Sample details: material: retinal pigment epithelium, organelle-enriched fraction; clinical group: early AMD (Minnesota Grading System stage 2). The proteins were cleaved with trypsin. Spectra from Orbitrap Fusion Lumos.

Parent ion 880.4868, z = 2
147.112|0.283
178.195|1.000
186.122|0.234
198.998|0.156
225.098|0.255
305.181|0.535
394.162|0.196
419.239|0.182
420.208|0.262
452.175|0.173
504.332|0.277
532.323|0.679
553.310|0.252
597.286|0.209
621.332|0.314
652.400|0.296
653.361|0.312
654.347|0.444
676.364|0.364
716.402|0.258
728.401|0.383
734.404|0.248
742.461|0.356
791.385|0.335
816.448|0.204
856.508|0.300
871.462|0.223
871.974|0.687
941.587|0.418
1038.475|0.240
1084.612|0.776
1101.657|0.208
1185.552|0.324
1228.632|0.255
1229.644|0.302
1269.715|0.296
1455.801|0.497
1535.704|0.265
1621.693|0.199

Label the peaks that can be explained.
y1 at 147.112, y2-H2O at 186.122, y3 at 305.181, b3 at 419.239, y4 at 420.208, b4 at 532.323, y6 at 676.364, b12(2+) at 728.401, b6 at 742.461, y7 at 791.385, b7 at 856.508, prec-NH3(2+) at 871.974, b9 at 1084.612, y11 at 1228.632, y11 M+1 at 1229.644, b10 at 1269.715, b12 at 1455.801

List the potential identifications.
- RYVLPLNIDK[+57.0215]ADTGK (very likely, 90%)